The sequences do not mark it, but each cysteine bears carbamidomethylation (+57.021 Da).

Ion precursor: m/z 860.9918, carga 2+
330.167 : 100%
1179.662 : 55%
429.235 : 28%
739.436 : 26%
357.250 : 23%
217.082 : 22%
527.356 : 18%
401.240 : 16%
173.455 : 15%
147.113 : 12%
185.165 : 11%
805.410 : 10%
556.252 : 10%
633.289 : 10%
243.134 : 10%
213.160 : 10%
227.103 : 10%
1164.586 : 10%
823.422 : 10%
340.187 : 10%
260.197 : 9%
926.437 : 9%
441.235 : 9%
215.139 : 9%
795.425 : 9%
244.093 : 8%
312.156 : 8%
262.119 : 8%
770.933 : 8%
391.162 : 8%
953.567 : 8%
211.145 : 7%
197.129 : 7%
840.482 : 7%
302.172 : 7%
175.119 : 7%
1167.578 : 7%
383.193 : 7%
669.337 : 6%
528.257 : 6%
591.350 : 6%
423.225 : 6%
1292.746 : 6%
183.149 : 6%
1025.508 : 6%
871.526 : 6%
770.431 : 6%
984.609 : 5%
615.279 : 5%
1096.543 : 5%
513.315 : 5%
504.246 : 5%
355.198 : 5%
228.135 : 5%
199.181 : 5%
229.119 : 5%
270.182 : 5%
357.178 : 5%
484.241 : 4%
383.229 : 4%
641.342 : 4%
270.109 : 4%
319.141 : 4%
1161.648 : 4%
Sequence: TDLVIPELTPDGLPLK (very high)
Chemical formula: C79H133N17O25
Calculated monoisotopic mass: 1719.9659 Da
Intensity explained: 65%
Bonds covered: 11 of 15
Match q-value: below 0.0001
From protein: Leucine-rich repeat domain-containing protein (HMPREF0397_0753, D5RC18)
Species: Fusobacterium nucleatum
Order not fixed by the main ion series: T1-D2, P6-E7, P10-D11, G12-L13
Assignments: {"b3": 330.167, "y11": 1179.662, "b4": 429.235, "y7": 739.436, "y3": 357.250, "b2": 217.082, "y5": 527.356, "a4": 401.240, "y1": 147.113, "int(LV-CO)": 185.165, "int(EL)": 243.134, "int(LV)": 213.160, "int(PE)": 227.103, "int(IPE)": 340.187, "y2": 260.197, "int(PELT)": 441.235, "int(LT)": 215.139, "b3-H2O": 312.156, "y9": 953.567, "int(IP)": 211.145, "int(LT-H2O)": 197.129, "y8": 840.482, "a3": 302.172, "int(PDGL)": 383.193, "y12": 1292.746, "int(IP-CO)": 183.149, "int(DL)": 229.119, "int(PDG)": 270.109, "y11-H2O": 1161.648}

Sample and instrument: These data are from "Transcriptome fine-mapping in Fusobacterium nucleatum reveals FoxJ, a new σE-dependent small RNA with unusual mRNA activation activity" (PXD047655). The sample is from Fusobacterium nucleatum subsp. nucleatum ATCC 23726. Sample conditions: strain: ATCC 23726; material: cells; genome: NZ_CP028109.1. Proteolysis: trypsin. The instrument in this experiment was Orbitrap Fusion; ions were fragmented by HCD.